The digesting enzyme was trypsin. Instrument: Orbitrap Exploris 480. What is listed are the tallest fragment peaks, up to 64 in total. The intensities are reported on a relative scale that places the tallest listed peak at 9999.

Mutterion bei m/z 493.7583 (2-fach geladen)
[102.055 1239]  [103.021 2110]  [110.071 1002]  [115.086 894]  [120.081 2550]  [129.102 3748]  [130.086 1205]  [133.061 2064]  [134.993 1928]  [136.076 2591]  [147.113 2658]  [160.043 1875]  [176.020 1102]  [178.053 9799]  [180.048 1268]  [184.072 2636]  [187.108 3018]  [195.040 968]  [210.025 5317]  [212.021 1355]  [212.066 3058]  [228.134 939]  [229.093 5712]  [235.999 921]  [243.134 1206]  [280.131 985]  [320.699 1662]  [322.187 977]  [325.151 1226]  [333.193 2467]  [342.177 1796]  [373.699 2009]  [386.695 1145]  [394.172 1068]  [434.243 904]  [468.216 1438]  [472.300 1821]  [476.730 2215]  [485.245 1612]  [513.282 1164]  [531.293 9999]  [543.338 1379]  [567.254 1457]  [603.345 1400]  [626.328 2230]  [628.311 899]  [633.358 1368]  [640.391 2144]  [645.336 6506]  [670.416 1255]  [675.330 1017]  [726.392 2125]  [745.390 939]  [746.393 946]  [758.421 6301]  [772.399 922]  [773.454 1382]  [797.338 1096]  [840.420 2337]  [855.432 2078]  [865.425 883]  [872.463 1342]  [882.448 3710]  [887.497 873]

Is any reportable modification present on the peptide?
Nope.

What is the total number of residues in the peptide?
It has 8 residues.

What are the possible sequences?
NNLNPTWK 99%

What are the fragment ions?
531.293  y4
645.336  y5
758.421  y6
229.093  b2
129.102  y1-H2O
212.066  b2-NH3
147.113  y1
333.193  y2
855.432  y7-NH3
342.177  b3
485.245  precursor-NH3^2+
872.463  y7
325.151  b3-NH3
130.086  y1-NH3
513.282  y4-H2O
434.243  y3
628.311  y5-NH3

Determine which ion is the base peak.
m/z 531.293 corresponds to y4, i.e. the last 4 residues (PTWK), charge 1+.